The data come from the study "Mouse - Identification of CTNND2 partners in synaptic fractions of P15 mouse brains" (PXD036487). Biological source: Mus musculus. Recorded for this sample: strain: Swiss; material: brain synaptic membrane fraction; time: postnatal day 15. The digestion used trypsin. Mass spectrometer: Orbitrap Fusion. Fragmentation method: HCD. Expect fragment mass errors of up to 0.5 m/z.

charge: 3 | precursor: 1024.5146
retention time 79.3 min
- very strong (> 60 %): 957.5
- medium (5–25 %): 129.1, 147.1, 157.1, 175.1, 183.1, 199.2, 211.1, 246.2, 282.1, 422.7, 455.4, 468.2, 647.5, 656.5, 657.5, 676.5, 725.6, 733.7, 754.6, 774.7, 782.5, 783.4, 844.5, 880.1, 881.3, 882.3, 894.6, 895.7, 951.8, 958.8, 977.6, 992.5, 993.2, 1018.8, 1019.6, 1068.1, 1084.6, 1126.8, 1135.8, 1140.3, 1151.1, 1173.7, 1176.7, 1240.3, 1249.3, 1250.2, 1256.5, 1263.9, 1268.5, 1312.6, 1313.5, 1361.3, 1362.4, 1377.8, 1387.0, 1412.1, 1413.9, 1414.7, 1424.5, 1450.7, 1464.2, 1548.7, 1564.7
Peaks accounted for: y1-H2O (129.1) | y1 (147.1) | a2 (175.1) | y2 (246.2) | b3-H2O (282.1) | b12++ (725.6) | y13++ (754.6) | y7 (894.6) | y7 iso1 (895.7) | y24+++ (957.5) | precursor-H2O+++ (1018.8) | y19++ (1135.8) | b21-H2O++ (1240.3) | b21++ (1249.3) | y22++ (1313.5) | y23-H2O++ (1377.8) | y23++ (1387.0) | b24++ (1413.9) | y12 (1450.7) | b13 (1564.7)
ID: SDPFLELYRVNDDGSEQLVYRTEVVK [0.90]
Modified residues: none
Formula: C136H211N35O46
Calculated monoisotopic mass: 3070.5247 Da
Bonds covered: 11 of 25
From protein: Copine-7 (Cpne7, Q0VE82)
Protein positions: 173-198
Species: Mus musculus
Precursor neutral mass: 3070.522 Da